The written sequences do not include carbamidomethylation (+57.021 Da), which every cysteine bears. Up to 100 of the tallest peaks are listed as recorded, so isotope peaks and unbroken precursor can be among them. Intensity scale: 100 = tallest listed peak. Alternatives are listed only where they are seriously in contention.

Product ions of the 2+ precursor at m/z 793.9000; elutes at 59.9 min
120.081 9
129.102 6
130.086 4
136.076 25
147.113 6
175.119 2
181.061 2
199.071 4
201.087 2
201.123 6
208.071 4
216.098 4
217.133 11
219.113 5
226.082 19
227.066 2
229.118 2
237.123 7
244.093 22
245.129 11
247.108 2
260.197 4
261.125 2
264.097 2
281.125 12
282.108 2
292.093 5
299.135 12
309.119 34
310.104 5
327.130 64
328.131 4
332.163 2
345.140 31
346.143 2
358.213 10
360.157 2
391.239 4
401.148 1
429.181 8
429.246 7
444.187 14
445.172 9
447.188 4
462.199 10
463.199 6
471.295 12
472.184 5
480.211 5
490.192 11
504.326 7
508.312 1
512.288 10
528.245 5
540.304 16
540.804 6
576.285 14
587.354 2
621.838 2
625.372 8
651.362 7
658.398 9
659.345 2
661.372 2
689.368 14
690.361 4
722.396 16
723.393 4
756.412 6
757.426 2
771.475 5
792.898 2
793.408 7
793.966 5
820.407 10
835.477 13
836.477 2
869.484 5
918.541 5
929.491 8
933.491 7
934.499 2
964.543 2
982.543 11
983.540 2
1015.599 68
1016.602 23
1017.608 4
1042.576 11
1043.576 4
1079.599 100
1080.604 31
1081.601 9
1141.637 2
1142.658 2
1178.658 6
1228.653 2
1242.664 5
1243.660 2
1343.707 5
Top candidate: ENTYPFLAM[+15.9949]IMLK
Confidence: 0.99
Could also be: nothing close
Calculated monoisotopic mass: 1585.7884 Da; Explained intensity: 68%; From protein: FAS-associated factor 2 (FAF2, Q96CS3); Position in protein: 227-239; Organism: Homo sapiens; Observed mass: 1585.785 Da
Ion assignments:
147.113  y1
260.197  y2
391.239  y3
504.326  y4
651.362  y5
722.396  y6
835.477  y7
982.543  y8
1079.599  y9
540.304  y9²⁺
1242.664  y10
621.838  y10²⁺
1343.707  y11
244.093  b2
345.140  b3
129.102  y1-H2O
130.086  y1-NH3
587.354  y5-CH4SO
658.398  y6-CH4SO
771.475  y7-CH4SO
1015.599  y9-CH4SO
1178.658  y10-CH4SO
226.082  b2-H2O
227.066  b2-NH3
327.130  b3-H2O
490.192  b4-H2O
216.098  a2
217.133  internal PF-CO
245.129  internal PF
261.125  internal YP
332.163  internal LAM[+15.9949]
358.213  internal PFL
576.285  internal PFLAM[+15.9949]
689.368  internal PFLAM[+15.9949]I
120.081  imm(F)
136.076  imm(Y)
328.131  b3-H2O+i
346.143  b3+i
540.804  y9²⁺+i
723.393  y6+i
836.477  y7+i
983.540  y8+i
1016.602  y9-CH4SO+i
1017.608  y9-CH4SO+2i
1080.604  y9+i
1081.601  y9+2i
1243.660  y10+i

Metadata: Sample origin: Homo sapiens. Protein digestion was performed with trypsin. Peptide fragmentation: HCD.